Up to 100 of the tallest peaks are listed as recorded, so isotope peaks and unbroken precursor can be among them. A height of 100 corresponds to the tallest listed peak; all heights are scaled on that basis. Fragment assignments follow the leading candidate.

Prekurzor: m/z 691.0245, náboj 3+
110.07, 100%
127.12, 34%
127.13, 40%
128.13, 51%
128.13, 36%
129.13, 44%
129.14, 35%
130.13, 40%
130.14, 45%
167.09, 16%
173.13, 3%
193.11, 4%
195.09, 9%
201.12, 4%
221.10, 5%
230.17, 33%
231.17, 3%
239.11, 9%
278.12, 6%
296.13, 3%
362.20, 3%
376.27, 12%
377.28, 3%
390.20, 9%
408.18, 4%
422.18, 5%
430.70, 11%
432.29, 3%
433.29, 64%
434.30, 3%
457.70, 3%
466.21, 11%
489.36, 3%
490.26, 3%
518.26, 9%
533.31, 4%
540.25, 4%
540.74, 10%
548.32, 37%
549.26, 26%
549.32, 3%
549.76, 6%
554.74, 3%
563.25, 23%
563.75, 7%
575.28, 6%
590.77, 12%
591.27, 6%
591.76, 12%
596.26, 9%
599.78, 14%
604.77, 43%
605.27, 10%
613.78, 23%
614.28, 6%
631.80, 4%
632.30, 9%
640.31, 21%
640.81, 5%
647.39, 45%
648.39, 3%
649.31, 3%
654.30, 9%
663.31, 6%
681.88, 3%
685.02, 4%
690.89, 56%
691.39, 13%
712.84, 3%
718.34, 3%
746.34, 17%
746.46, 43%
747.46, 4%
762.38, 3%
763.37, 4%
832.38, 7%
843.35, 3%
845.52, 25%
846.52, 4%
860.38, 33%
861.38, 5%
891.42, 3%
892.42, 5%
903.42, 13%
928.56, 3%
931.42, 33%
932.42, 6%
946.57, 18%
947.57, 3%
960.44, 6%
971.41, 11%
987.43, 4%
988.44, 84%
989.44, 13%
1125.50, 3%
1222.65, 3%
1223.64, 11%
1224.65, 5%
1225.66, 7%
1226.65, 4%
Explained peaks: y1 +K[+229.1629] at 376.27, y2 +G at 433.29, y3 +D at 548.32, y4 +V at 647.39, y5 +V at 746.46, y6 +V at 845.52, y7 +T at 946.57, b1 +[+229.1629]-C[+57.0215] at 390.20, b2 +Q at 518.26, b3 +G at 575.28, b4 +G at 632.30, b5 +N at 746.34, b6 +N at 860.38, b7 +A at 931.42, b8 +G at 988.44, b9 +H at 1125.50, b9 2+ at 563.25, b10 2+ +T at 613.78, b11 2+ +V at 663.31, b12 2+ +V at 712.84, b13 2+ +V at 762.38, y7-H2O at 928.56, y8-H2O 2+ at 533.31, b6-NH3 at 843.35, b8-NH3 at 971.41, b9-NH3 2+ at 554.74, b10-H2O 2+ at 604.77, b11-H2O 2+ at 654.30, a1 at 362.20, a2 at 490.26, a5 at 718.34, a6 at 832.38, a7 at 903.42, a8 at 960.44, precursor-H2O 3+ at 685.02, int. GH-CO at 167.09, int. TV-CO at 173.13, int. GH at 195.09, int. TV at 201.12, int. HT-H2O at 221.10, int. HT at 239.11, int. GHT-H2O at 278.12, int. GHT at 296.13, imm(H) at 110.07, intact tag at 230.17, reporter ion at 127.12, reporter ion at 127.13, reporter ion at 128.13, reporter ion at 128.13, reporter ion at 129.13, reporter ion at 129.14, reporter ion at 130.13, reporter ion at 130.14, intact tag isotope at 231.17, y1 isotope at 377.28, y2 isotope at 434.30, y3 isotope at 549.32, b9 2+ isotope at 563.75, b10-H2O 2+ isotope at 605.27, b10 2+ isotope at 614.28, y4 isotope at 648.39, y5 isotope at 747.46, y6 isotope at 846.52, b6 isotope at 861.38, b7 isotope at 932.42, y7 isotope at 947.57, b8 isotope at 989.44
Sequence: [+229.1629]-C[+57.0215]QGGNNAGHTVVVDGK[+229.1629] [0.99]
Molecular formula: C80[13C]8H145N25[15N]2O28S | Intensity explained: 80% | Bonds covered: 15 of 15 | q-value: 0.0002 | Neutral mass: 2070.052 Da

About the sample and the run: Digestion enzyme: trypsin. Fragmentation was done with HCD.